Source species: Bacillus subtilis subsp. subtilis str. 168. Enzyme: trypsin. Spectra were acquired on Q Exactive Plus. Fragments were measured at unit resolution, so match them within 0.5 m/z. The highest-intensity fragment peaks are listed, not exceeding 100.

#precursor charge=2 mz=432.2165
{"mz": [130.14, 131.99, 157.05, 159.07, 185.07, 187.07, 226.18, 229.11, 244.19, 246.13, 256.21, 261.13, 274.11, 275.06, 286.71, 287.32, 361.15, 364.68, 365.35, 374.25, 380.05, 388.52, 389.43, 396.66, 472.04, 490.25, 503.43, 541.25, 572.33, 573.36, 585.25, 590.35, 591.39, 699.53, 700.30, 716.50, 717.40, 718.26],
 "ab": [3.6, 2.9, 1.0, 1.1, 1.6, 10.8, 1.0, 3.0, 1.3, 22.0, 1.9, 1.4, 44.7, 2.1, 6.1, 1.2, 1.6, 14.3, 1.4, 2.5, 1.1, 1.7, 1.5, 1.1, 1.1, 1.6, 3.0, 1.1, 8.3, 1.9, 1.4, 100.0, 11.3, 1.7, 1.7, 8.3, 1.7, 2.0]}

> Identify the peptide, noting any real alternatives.
  SWSELNK, 99%

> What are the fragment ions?
130.14 → y1-NH3+
246.13 → a2+
274.11 → b2+
286.71 → y5-H2O++
374.25 → y3+
503.43 → y4+
572.33 → y5-H2O+
590.35 → y5+
591.39 → y5+ 13C